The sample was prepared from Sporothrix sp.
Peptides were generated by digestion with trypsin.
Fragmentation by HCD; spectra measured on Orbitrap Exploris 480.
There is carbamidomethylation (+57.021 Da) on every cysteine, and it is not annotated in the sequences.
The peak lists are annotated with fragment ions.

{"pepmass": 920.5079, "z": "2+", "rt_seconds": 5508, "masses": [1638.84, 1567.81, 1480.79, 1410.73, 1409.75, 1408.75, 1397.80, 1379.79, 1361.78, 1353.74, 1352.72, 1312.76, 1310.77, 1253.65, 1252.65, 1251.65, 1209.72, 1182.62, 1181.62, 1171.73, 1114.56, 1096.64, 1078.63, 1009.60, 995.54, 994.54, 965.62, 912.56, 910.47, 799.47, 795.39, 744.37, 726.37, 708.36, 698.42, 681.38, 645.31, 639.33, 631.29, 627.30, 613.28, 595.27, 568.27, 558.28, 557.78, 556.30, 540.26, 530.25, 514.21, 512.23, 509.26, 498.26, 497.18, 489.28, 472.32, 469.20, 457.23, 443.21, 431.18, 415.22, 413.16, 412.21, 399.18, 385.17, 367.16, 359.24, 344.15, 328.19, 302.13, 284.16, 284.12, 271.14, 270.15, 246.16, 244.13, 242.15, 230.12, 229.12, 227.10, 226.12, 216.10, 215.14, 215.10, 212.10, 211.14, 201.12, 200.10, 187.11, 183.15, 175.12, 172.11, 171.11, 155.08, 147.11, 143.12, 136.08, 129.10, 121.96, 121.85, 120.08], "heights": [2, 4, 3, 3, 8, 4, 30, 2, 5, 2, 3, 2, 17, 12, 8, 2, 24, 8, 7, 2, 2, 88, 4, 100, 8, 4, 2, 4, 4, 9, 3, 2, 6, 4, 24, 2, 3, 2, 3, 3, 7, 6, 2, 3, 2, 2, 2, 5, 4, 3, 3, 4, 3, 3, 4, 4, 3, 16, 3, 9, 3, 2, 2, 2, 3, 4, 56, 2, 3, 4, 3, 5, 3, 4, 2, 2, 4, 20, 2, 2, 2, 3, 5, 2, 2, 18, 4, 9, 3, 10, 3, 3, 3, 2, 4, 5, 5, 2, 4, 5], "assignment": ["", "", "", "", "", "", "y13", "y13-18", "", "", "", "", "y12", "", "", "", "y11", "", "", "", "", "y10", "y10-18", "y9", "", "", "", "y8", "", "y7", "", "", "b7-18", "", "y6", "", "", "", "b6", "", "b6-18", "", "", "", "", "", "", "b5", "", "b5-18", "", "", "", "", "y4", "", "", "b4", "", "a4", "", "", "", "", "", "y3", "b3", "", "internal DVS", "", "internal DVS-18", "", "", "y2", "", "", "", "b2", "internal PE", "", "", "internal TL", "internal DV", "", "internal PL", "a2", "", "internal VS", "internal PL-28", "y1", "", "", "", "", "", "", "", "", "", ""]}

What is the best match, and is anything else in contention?
DLDVSTLSPLTPEIIAR [confident]

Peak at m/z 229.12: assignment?
That's b2 at m/z 229.12, in other words the first 2 residues (DL), charge 1+.

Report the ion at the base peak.
m/z 1009.60 = y9; the last 9 residues (PLTPEIIAR), charge 1+.